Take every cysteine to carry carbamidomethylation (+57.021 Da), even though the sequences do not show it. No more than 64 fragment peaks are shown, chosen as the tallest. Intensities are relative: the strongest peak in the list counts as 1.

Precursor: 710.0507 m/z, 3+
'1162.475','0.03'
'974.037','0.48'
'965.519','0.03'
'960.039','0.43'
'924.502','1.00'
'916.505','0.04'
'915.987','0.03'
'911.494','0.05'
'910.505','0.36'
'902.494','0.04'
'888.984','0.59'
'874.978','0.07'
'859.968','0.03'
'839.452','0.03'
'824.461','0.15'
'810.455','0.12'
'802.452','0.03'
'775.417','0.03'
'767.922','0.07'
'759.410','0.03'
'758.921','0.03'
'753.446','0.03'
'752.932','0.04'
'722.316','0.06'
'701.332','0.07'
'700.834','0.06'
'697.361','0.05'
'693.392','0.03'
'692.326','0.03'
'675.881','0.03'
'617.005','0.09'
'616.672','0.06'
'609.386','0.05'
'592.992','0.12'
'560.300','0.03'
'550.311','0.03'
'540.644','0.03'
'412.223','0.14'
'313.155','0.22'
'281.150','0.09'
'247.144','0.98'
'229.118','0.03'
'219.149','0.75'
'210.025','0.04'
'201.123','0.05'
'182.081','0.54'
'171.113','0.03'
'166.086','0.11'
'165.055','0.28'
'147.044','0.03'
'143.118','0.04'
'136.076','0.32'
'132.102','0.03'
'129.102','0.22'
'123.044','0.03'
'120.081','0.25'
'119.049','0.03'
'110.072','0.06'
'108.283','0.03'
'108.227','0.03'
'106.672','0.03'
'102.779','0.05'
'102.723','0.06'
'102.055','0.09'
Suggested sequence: VEDINKRREPLPSLEAVY 90%
Chemical formula: C94H154N26O30 | Monoisotopic mass: 2127.1324 Da | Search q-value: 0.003 | Source protein: Syntaxin-binding protein 1 (STXBP1, P61764) | Protein positions: 58-75 | Specificity: one end was not made by the enzyme | Residues the ladder does not order: V1-E2, D3-L11, P12-S13
Marked peaks:
'1162.475','0.03' <n/a>
'974.037','0.48' <b17^2>
'965.519','0.03' <b17-17^2>
'960.039','0.43' <n/a>
'924.502','1.00' <b16^2>
'916.505','0.04' <n/a>
'915.987','0.03' <b16-17^2>
'911.494','0.05' <n/a>
'910.505','0.36' <n/a>
'902.494','0.04' <n/a>
'888.984','0.59' <b15^2>
'874.978','0.07' <n/a>
'859.968','0.03' <n/a>
'839.452','0.03' <n/a>
'824.461','0.15' <b14^2>
'810.455','0.12' <n/a>
'802.452','0.03' <n/a>
'775.417','0.03' <n/a>
'767.922','0.07' <b13^2>
'759.410','0.03' <b13-17^2>
'758.921','0.03' <b13-18^2>
'753.446','0.03' <n/a>
'752.932','0.04' <n/a>
'722.316','0.06' <n/a>
'701.332','0.07' <n/a>
'700.834','0.06' <n/a>
'697.361','0.05' <n/a>
'693.392','0.03' <n/a>
'692.326','0.03' <n/a>
'675.881','0.03' <b11^2>
'617.005','0.09' <n/a>
'616.672','0.06' <n/a>
'609.386','0.05' <n/a>
'592.992','0.12' <n/a>
'560.300','0.03' <n/a>
'550.311','0.03' <n/a>
'540.644','0.03' <n/a>
'412.223','0.14' <n/a>
'313.155','0.22' <n/a>
'281.150','0.09' <y2>
'247.144','0.98' <n/a>
'229.118','0.03' <b2>
'219.149','0.75' <n/a>
'210.025','0.04' <n/a>
'201.123','0.05' <a2>
'182.081','0.54' <y1>
'171.113','0.03' <n/a>
'166.086','0.11' <n/a>
'165.055','0.28' <n/a>
'147.044','0.03' <n/a>
'143.118','0.04' <n/a>
'136.076','0.32' <imm Y>
'132.102','0.03' <n/a>
'129.102','0.22' <n/a>
'123.044','0.03' <n/a>
'120.081','0.25' <n/a>
'119.049','0.03' <n/a>
'110.072','0.06' <n/a>
'108.283','0.03' <n/a>
'108.227','0.03' <n/a>
'106.672','0.03' <n/a>
'102.779','0.05' <n/a>
'102.723','0.06' <n/a>
'102.055','0.09' <imm E>

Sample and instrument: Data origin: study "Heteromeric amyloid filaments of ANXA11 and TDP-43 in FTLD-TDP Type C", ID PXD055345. The analysed material came from Homo sapiens. Sample details: material: prefrontal cortex, sarkosyl-insoluble filament extract; clinical group: FTLD-TDP type C; extract: sarkosyl-insoluble, chymotrypsin digest; fraction: 3. The protein sample was treated with chymotrypsin for digestion. Mass spectrometer: Q Exactive Plus. Fragmentation method: HCD.